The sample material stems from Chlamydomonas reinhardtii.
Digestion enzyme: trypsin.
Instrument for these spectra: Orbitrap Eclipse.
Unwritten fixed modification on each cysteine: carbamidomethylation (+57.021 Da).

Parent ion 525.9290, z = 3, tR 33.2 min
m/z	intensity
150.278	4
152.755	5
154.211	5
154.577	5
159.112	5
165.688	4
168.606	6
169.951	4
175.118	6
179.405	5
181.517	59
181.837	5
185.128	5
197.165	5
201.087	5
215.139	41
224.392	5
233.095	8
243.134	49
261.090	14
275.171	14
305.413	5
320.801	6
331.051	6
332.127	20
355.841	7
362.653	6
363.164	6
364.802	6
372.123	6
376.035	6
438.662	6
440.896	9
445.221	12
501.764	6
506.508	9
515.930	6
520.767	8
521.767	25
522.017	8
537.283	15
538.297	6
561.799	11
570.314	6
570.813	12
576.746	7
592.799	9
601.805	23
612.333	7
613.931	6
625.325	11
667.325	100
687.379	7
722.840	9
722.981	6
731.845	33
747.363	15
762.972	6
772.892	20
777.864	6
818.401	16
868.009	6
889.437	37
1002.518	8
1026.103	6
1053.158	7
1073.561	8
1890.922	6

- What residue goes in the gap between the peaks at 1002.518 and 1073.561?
  For a gap of 71.043, the match is alanine (A), with residue mass 71.037.

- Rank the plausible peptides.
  {"LEMEALAADEAERK": "99%"}

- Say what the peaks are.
  int. AL at 185.128, int. EA at 201.087, a2 at 215.139, int. EM-CO at 233.095, b2 at 243.134, int. EM at 261.090, int. MEA at 332.127, y8++ at 445.221, y9++ at 501.764, y10++ at 537.283, y11-H2O++ at 592.799, y11++ at 601.805, y12++ at 667.325, y13-H2O++ at 722.840, y13++ at 731.845, y6 at 747.363, y7 at 818.401, y8 at 889.437, y9 at 1002.518, y10 at 1073.561

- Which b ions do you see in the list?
  b2.

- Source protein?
  Dynein regulatory complex subunit 2 (DRC2, A8JB22), residues 27 to 40.

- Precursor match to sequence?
  m/z calculated: 525.9276. Resulting error: +2.6 ppm.

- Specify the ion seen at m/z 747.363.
  Ion y6 is the peak at m/z 747.363: the last 6 residues (DEAERK), charge 1+.